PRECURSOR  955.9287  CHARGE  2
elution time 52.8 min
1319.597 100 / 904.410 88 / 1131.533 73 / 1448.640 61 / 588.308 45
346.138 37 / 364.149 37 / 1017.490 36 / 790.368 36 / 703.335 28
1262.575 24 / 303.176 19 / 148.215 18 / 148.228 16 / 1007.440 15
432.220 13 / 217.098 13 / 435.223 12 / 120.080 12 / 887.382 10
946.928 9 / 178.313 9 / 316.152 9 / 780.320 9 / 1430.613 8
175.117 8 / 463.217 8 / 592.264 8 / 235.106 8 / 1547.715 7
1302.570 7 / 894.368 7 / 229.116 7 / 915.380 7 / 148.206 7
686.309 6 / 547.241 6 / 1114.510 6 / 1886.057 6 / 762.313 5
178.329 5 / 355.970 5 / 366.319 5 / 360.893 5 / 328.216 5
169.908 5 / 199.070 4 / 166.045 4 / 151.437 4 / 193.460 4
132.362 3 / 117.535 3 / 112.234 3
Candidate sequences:
#1 FSEVEGMNINSDGVEGAR, 99%
Modifications: none; Theoretical neutral mass: 1909.8476 Da; Precursor mass error: -2.5 ppm; Explained intensity: 86%; Cleavages seen: 14 of 17; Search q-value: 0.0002; Measured neutral mass: 1909.843 Da; Order not shown by the fragments: F1-S2, G13-V14, G16-A17
Labelled peaks: y13 1319.597; y9 904.410; y11 1131.533; y14 1448.640; y6 588.308; b3-H2O 346.138; b3 364.149; y10 1017.490; y8 790.368; y7 703.335; y12 1262.575; y3 303.176; b9 1007.440; y4 432.220; b2-H2O 217.098; a4 435.223; F immonium 120.080; y9-NH3 887.382; precursor-H2O(2+) 946.928; int. SEV 316.152; b7 780.320; y14-H2O 1430.613; y1 175.117; b4 463.217; b5 592.264; b2 235.106; y15 1547.715; y13-NH3 1302.570; b8 894.368; int. EV 229.116; y7-NH3 686.309; y11-NH3 1114.510; b7-H2O 762.313

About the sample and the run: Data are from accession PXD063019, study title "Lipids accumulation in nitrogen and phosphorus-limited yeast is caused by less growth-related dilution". Species listed for the study: Yarrowia lipolytica and Rhodotorula toruloides. Sample conditions: strain: IFO0880; material: cells; method: label-free data-dependent acquisition, Orbitrap Fusion Lumos. Protein cleavage by trypsin. Fragmentation used: HCD.